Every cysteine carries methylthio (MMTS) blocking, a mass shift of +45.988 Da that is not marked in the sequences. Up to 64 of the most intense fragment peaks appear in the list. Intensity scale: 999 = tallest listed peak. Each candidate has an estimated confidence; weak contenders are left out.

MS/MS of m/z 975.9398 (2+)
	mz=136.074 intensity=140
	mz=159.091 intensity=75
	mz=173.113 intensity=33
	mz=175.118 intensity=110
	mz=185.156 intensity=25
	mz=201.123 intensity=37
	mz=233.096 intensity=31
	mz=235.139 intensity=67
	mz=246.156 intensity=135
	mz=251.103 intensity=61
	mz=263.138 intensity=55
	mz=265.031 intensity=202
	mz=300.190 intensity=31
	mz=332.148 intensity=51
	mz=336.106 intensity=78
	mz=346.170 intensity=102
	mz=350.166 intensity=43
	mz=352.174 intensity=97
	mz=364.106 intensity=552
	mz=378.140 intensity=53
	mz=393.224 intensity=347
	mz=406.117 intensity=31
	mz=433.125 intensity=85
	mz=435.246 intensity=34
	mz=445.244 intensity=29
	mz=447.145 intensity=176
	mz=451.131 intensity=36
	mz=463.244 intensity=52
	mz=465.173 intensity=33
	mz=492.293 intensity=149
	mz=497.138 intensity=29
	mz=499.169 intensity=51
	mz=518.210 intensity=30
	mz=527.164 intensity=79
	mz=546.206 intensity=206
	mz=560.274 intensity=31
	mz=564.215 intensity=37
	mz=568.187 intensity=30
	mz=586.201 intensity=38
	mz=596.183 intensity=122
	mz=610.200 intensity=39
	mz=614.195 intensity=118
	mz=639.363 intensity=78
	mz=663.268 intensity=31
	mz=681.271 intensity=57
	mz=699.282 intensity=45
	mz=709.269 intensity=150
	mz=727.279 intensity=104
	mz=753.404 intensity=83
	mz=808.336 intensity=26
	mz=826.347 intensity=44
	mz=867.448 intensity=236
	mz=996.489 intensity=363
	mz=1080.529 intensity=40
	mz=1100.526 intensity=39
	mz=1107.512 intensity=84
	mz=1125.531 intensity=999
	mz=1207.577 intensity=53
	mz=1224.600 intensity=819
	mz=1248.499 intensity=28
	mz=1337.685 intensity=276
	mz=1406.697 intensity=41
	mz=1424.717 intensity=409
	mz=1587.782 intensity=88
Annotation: 1125.531 [y9+] | 1224.600 [y10+] | 1424.717 [y12+] | 996.489 [y8+] | 393.224 [y3+] | 1337.685 [y11+] | 867.448 [y7+] | 265.031 [b2+] | 709.269 [b6-H2O+] | 492.293 [y4+] | 136.074 [Imm-Y] | 246.156 [y2+] | 596.183 [b5-H2O+] | 614.195 [b5+] | 175.118 [y1+] | 727.279 [b6+] | 1587.782 [y13+] | 1107.512 [y9-H2O+] | 753.404 [y6+] | 527.164 [b4+] | 336.106 [a3+] | 639.363 [y5+] | 251.103 [int(YS)] | 263.138 [int(VY)] | 1207.577 [y10-NH3+] | 499.169 [a4+] | 699.282 [a6+] | 826.347 [b7+] | 1406.697 [y12-H2O+] | 586.201 [a5+] | 201.123 [int(SL)] | 300.190 [int(SLV)] | 808.336 [b7-H2O+]
Top hit: CDVYSLVEENNFVFAR
Match confidence: confident
Modifications: only the fixed ones
Elemental formula: C86H127N21O27S2
Explained intensity: 72%
Bond coverage: 14 of 15
Source protein: Secreted protein (HPBE_LOCUS4418, A0A183FDQ7)
Precursor neutral mass: 1949.865 Da

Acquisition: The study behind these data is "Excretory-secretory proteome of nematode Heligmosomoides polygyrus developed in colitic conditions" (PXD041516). The biological material was derived from Heligmosomoides polygyrus bakeri. Experimental condition: material: excretory-secretory products; time: L4 stage (6 days post infection). The digesting enzyme was trypsin. Instrument = LTQ Orbitrap Elite.